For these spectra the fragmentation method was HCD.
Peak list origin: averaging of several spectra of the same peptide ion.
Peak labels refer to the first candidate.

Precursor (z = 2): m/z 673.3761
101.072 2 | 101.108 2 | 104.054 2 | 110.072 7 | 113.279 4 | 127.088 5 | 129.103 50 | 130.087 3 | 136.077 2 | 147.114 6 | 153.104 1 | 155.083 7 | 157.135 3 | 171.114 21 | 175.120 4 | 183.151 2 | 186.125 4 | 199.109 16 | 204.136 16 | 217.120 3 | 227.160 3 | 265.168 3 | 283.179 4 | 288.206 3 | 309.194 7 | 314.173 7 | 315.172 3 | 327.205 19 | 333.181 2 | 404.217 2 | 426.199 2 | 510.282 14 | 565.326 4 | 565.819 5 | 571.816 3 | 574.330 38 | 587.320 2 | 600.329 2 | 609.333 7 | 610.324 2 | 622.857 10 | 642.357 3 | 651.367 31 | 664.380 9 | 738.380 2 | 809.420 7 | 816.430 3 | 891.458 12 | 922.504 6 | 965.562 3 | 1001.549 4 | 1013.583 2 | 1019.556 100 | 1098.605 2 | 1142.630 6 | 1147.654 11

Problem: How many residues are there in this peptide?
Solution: Number of residues: 13.

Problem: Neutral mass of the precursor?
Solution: Neutral mass = 2 × (m/z − 1.00728) = 1344.738 Da.

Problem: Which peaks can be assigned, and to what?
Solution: immonium Q 101.072, immonium K 101.108, y1-H2O 129.103, y1-NH3 130.087, y1 147.114, a2 171.114, y2-H2O 186.125, b2 199.109, y2 204.136, b3-H2O 309.194, b3 327.205, y4 426.199, y10²⁺ 510.282, y11-H2O²⁺ 565.326, y11-NH3²⁺ 565.819, b11²⁺ 571.816, y11²⁺ 574.330, b12²⁺ 600.329, y6 610.324, y12²⁺ 622.857, parent-H2O²⁺ 664.380, y7 738.380, y8 809.420, y9 922.504, y10-H2O 1001.549, y10 1019.556, b11 1142.630, y11 1147.654

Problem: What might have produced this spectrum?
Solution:
  TPKPIAQALAEGK with a sodium ion in place of a proton (+21.982 Da) (unlocalised) | near certain, 99%

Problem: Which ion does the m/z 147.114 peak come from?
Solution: At m/z 147.114 the ion is y1, which denotes the last residue (K), charge 1+.

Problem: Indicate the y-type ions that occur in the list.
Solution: y1, y2, y4, y6, y7, y8, y9, y10, y11 and y12.

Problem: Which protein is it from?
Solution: DNA-binding protein StpA (stpA, P0ACG1), residues 115 to 127.